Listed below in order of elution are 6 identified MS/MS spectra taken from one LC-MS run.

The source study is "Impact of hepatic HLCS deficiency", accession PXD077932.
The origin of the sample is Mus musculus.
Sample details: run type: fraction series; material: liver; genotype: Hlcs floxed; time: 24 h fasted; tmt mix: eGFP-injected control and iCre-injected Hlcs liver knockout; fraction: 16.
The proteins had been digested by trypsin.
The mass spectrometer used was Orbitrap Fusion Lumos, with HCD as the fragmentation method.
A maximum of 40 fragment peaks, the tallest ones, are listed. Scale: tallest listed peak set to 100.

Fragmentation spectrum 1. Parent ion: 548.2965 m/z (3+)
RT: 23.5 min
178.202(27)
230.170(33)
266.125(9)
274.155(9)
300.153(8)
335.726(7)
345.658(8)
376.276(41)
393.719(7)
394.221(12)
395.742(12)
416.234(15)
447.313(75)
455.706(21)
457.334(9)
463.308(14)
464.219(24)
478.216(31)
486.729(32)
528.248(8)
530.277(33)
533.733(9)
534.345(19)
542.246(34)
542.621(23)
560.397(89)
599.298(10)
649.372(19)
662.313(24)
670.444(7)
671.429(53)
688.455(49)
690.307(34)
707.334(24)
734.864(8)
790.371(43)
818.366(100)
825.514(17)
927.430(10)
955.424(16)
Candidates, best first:
1. [+229.1629]-GENC[+57.0215]QHQLAK[+229.1629], probability 99%
Labelled peaks:
178.202(27) <?>
230.170(33) <intact tag>
266.125(9) <internal QH>
274.155(9) <?>
300.153(8) <?>
335.726(7) <?>
345.658(8) <?>
376.276(41) <y1>
393.719(7) <?>
394.221(12) <?>
395.742(12) <?>
416.234(15) <b2>
447.313(75) <y2>
455.706(21) <?>
457.334(9) <?>
463.308(14) <?>
464.219(24) <?>
478.216(31) <b6²⁺>
486.729(32) <?>
528.248(8) <?>
530.277(33) <b3>
533.733(9) <b7-NH3²⁺>
534.345(19) <?>
542.246(34) <b7²⁺>
542.621(23) <prec-NH3³⁺>
560.397(89) <y3>
599.298(10) <?>
649.372(19) <?>
662.313(24) <a4>
670.444(7) <y4-H2O>
671.429(53) <y4-NH3>
688.455(49) <y4>
690.307(34) <b4>
707.334(24) <?>
734.864(8) <?>
790.371(43) <a5>
818.366(100) <b5>
825.514(17) <y5>
927.430(10) <a6>
955.424(16) <b6>

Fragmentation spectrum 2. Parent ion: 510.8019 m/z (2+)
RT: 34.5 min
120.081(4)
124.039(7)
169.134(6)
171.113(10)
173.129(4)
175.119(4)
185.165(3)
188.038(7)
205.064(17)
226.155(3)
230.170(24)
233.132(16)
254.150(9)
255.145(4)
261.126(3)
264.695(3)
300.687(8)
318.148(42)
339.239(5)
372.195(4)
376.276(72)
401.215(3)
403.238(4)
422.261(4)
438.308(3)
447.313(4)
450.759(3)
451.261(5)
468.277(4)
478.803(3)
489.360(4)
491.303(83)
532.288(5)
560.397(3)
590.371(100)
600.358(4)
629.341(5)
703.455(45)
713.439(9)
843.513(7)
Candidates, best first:
1. LGM[+15.9949]IVDK[+229.1629], probability 98%
Labelled peaks:
120.081(4) <?>
124.039(7) <?>
169.134(6) <?>
171.113(10) <b2>
173.129(4) <?>
175.119(4) <?>
185.165(3) <?>
188.038(7) <?>
205.064(17) <internal GM[+15.9949]>
226.155(3) <?>
230.170(24) <intact tag>
233.132(16) <internal M[+15.9949]I-CO>
254.150(9) <b3-CH4SO>
255.145(4) <?>
261.126(3) <internal M[+15.9949]I>
264.695(3) <?>
300.687(8) <?>
318.148(42) <b3>
339.239(5) <?>
372.195(4) <?>
376.276(72) <y1>
401.215(3) <?>
403.238(4) <?>
422.261(4) <?>
438.308(3) <?>
447.313(4) <?>
450.759(3) <?>
451.261(5) <?>
468.277(4) <?>
478.803(3) <prec-CH4SO²⁺>
489.360(4) <?>
491.303(83) <y2>
532.288(5) <?>
560.397(3) <?>
590.371(100) <y3>
600.358(4) <?>
629.341(5) <?>
703.455(45) <y4>
713.439(9) <?>
843.513(7) <y6-CH4SO>

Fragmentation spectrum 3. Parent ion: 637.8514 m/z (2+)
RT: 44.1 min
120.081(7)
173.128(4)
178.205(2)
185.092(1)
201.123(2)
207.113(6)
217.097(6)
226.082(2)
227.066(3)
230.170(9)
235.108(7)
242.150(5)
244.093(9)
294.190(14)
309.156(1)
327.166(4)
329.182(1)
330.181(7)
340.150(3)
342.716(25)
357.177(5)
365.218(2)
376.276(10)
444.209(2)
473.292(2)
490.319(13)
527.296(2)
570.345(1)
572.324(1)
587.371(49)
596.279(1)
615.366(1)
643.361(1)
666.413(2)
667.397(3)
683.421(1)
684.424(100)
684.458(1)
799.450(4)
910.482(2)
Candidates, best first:
1. FSLQDPPNK[+229.1629], probability 99%
Labelled peaks:
120.081(7) <imm. F>
173.128(4) <internal SL-CO>
178.205(2) <?>
185.092(1) <?>
201.123(2) <internal SL>
207.113(6) <a2>
217.097(6) <b2-H2O>
226.082(2) <?>
227.066(3) <?>
230.170(9) <intact tag>
235.108(7) <b2>
242.150(5) <internal LQ>
244.093(9) <internal QD>
294.190(14) <?>
309.156(1) <internal PPN>
327.166(4) <?>
329.182(1) <internal SLQ>
330.181(7) <b3-H2O>
340.150(3) <?>
342.716(25) <y4²⁺>
357.177(5) <internal LQD>
365.218(2) <?>
376.276(10) <y1>
444.209(2) <internal SLQD>
473.292(2) <y2-NH3>
490.319(13) <y2>
527.296(2) <?>
570.345(1) <y3-NH3>
572.324(1) <?>
587.371(49) <y3>
596.279(1) <?>
615.366(1) <?>
643.361(1) <?>
666.413(2) <y4-H2O>
667.397(3) <y4-NH3>
683.421(1) <?>
684.424(100) <y4>
684.458(1) <?>
799.450(4) <y5>
910.482(2) <y6-NH3>

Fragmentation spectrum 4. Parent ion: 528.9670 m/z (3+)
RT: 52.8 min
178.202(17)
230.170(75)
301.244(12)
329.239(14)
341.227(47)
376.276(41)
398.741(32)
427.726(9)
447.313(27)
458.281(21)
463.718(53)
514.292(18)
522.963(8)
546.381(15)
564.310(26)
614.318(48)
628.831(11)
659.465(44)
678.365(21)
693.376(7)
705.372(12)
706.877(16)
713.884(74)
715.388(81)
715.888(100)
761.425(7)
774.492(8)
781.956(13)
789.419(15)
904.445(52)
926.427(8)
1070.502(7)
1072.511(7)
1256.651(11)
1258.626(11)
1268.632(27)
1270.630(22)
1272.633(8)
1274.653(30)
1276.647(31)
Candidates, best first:
1. [+229.1629]-VETTEDLVAK[+229.1629] and a sodium ion in place of a proton (+21.982 Da), position not fixed by the fragments, probability 90%
Labelled peaks:
178.202(17) <?>
230.170(75) <intact tag>
301.244(12) <a1>
329.239(14) <b1>
341.227(47) <?>
376.276(41) <y1>
398.741(32) <y5²⁺>
427.726(9) <?>
447.313(27) <y2>
458.281(21) <b2>
463.718(53) <?>
514.292(18) <?>
522.963(8) <prec-H2O³⁺>
546.381(15) <y3>
564.310(26) <y8²⁺>
614.318(48) <?>
628.831(11) <y9²⁺>
659.465(44) <y4>
678.365(21) <?>
693.376(7) <?>
705.372(12) <?>
706.877(16) <?>
713.884(74) <?>
715.388(81) <?>
715.888(100) <?>
761.425(7) <a5>
774.492(8) <?>
781.956(13) <?>
789.419(15) <b5>
904.445(52) <?>
926.427(8) <b6>
1070.502(7) <?>
1072.511(7) <?>
1256.651(11) <y9>
1258.626(11) <?>
1268.632(27) <?>
1270.630(22) <?>
1272.633(8) <?>
1274.653(30) <?>
1276.647(31) <?>

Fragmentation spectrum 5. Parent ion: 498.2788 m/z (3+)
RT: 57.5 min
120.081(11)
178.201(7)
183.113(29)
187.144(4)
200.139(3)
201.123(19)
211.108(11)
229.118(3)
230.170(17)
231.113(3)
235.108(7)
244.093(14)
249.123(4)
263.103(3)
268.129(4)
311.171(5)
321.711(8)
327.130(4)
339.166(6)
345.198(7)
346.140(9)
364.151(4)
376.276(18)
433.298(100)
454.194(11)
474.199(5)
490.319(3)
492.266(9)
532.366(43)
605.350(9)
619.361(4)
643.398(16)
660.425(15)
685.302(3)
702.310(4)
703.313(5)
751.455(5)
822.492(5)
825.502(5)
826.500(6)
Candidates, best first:
1. EVGADFTIQVGK[+229.1629], probability 90%
Labelled peaks:
120.081(11) <imm. F>
178.201(7) <?>
183.113(29) <?>
187.144(4) <?>
200.139(3) <?>
201.123(19) <a2>
211.108(11) <b2-H2O>
229.118(3) <b2>
230.170(17) <intact tag>
231.113(3) <internal FT-H2O>
235.108(7) <internal DF-CO>
244.093(14) <internal GAD>
249.123(4) <internal FT>
263.103(3) <internal DF>
268.129(4) <b3-H2O>
311.171(5) <?>
321.711(8) <?>
327.130(4) <?>
339.166(6) <b4-H2O>
345.198(7) <?>
346.140(9) <internal DFT-H2O>
364.151(4) <internal DFT>
376.276(18) <y1>
433.298(100) <y2>
454.194(11) <b5-H2O>
474.199(5) <?>
490.319(3) <?>
492.266(9) <?>
532.366(43) <y3>
605.350(9) <?>
619.361(4) <?>
643.398(16) <y4-NH3>
660.425(15) <y4>
685.302(3) <?>
702.310(4) <b7-H2O>
703.313(5) <?>
751.455(5) <?>
822.492(5) <?>
825.502(5) <?>
826.500(6) <?>

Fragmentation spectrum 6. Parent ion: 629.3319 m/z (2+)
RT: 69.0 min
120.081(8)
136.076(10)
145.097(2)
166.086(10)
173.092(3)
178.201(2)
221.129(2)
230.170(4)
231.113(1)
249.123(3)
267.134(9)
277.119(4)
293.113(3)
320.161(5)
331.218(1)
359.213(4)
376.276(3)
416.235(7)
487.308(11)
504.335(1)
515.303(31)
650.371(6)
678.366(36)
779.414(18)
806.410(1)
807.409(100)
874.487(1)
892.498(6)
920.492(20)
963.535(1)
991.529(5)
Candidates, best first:
1. [+229.1629]-EGVYELATF, probability 99%
Labelled peaks:
120.081(8) <imm. F>
136.076(10) <imm. Y>
145.097(2) <internal AT-CO>
166.086(10) <y1>
173.092(3) <internal AT>
178.201(2) <?>
221.129(2) <?>
230.170(4) <intact tag>
231.113(1) <?>
249.123(3) <y2-H2O>
267.134(9) <y2>
277.119(4) <?>
293.113(3) <internal YE>
320.161(5) <y3-H2O>
331.218(1) <a1>
359.213(4) <b1>
376.276(3) <?>
416.235(7) <b2>
487.308(11) <a3>
504.335(1) <?>
515.303(31) <b3>
650.371(6) <a4>
678.366(36) <b4>
779.414(18) <a5>
806.410(1) <?>
807.409(100) <b5>
874.487(1) <?>
892.498(6) <a6>
920.492(20) <b6>
963.535(1) <a7>
991.529(5) <b7>